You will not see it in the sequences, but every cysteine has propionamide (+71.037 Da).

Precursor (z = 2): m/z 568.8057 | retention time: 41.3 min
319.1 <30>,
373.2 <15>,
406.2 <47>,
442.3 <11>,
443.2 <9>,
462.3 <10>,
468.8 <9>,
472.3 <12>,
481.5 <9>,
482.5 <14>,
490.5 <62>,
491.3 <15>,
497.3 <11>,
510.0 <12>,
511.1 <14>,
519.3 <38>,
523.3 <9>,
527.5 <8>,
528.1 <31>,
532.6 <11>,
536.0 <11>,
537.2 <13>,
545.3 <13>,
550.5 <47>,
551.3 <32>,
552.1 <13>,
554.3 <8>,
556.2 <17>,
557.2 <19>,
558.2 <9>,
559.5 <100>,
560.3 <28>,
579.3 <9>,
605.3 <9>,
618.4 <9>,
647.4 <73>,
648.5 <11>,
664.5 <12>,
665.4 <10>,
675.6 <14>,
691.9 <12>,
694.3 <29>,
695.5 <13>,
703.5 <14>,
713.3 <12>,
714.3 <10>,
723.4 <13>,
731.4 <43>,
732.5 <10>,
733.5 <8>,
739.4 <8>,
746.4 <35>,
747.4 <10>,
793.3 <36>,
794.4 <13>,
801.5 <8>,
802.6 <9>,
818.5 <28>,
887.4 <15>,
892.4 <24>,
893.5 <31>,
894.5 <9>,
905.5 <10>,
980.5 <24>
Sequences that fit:
- GVSFVQLSSGR 0.99
PTMs: none
Chemical formula: C49H81N15O16
Calculated mass: 1135.5986 Da
Precursor error: -1.5 ppm
Explained intensity: 44%
Backbone bonds with an ion: 8 of 10
Precursor neutral mass: 1135.597 Da
Residues whose order the peaks leave open: G1-V2, G10-R11
Peak identities: 319.1: y3; 406.2: y4; 519.3: y5; 647.4: y6; 746.4: y7; 893.5: y8; 980.5: y9; 618.4: b6; 731.4: b7; 818.5: b8; 905.5: b9; 373.2: b4-H2O; 472.3: b5-H2O; 887.4: b9-H2O; 559.5: p-H2O 2+; 648.5: y6 13C; 732.5: b7 13C; 747.4: y7 13C; 894.5: y8 13C

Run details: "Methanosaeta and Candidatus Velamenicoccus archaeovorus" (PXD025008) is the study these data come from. Differential ultracentrifugation (10 000 S and 100 S), protein extraction, SDS-PAGE with 10 slices per lane, in-gel trypsin digestion, C18 ZipTip cleanup, Easy-nLC II nano-HPLC with LTQ Orbitrap Velos MS/MS. Sample conditions: run type: fraction series; organism: Methanosaeta and Candidatus Velamenicoccus archaeovorus (enrichment culture); material: cells; medium: methanogenic medium with limonene as carbon source; fraction: gel slice 02. The proteins were cleaved with trypsin. Spectra were acquired by CID fragmentation; the instrument was LTQ Orbitrap Velos. Fragment tolerance: 0.5 m/z.